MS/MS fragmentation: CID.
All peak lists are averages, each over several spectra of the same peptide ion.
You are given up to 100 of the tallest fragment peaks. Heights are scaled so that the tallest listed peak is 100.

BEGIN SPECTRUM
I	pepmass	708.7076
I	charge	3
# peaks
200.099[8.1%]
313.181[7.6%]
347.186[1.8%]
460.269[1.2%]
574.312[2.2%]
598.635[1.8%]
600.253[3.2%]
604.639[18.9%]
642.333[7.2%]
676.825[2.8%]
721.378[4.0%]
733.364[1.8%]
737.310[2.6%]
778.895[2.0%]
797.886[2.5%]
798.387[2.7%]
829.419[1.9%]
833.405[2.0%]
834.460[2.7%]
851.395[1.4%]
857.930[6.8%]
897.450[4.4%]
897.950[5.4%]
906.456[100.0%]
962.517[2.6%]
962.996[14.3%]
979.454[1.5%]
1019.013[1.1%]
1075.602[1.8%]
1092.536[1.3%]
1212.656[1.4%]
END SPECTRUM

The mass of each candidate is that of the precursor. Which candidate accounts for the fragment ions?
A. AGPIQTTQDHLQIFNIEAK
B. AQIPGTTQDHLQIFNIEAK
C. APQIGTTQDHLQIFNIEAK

B fits best.

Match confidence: 99%
What each peak is: y16++ = 906.456, y16+++ = 604.639, y17++ = 962.996, b2 = 200.099, b3 = 313.181, y17+++ = 642.333, y15++ = 857.930, y16-NH3++ = 897.950, y16-H2O++ = 897.450, y6 = 721.378, int(PGTTQD) = 600.253, y7 = 834.460, y8 = 962.517, y5 = 574.312, y13++ = 778.895, y14++ = 829.419, y3 = 347.186, y9 = 1075.602, y10 = 1212.656, y4 = 460.269